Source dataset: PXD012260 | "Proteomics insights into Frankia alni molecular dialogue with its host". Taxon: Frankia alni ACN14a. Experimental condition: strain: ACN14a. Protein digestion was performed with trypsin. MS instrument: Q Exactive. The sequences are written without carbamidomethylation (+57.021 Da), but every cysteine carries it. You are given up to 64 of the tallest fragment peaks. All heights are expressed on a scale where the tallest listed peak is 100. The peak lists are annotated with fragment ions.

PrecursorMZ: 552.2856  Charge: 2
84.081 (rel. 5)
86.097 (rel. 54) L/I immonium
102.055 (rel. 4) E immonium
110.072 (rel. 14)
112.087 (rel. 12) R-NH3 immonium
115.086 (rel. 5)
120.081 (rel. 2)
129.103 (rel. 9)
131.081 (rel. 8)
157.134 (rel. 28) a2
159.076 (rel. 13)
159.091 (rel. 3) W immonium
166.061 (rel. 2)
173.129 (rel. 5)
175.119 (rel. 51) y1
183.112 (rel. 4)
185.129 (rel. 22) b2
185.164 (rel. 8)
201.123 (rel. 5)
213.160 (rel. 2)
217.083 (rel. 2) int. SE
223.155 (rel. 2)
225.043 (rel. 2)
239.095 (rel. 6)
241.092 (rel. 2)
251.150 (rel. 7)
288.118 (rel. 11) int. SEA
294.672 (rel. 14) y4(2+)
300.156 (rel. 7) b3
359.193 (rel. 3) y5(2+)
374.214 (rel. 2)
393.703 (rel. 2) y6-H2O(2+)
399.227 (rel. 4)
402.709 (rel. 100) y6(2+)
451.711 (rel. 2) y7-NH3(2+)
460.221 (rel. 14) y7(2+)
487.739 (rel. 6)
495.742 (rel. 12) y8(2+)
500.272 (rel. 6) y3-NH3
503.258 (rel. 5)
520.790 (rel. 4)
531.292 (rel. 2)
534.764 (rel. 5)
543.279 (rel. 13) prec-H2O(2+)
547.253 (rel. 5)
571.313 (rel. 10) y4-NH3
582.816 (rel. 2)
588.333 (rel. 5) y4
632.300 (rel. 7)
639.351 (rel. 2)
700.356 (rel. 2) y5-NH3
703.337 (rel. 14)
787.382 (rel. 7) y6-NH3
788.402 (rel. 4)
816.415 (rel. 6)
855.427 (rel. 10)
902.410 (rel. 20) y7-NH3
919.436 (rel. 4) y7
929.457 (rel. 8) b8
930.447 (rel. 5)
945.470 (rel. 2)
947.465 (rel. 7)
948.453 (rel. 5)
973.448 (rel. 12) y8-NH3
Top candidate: LADSEAWRR - 98%
Modified residues: none | Precursor error: +4.2 ppm | Matched intensity: 68% | Bonds covered: 6 of 8 | Source protein: N-acetyl-gamma-glutamyl-phosphate reductase (argC, Q0RFA6) | Position in protein: 97-105 | Species: Frankia alni | Precursor neutral mass: 1102.557 Da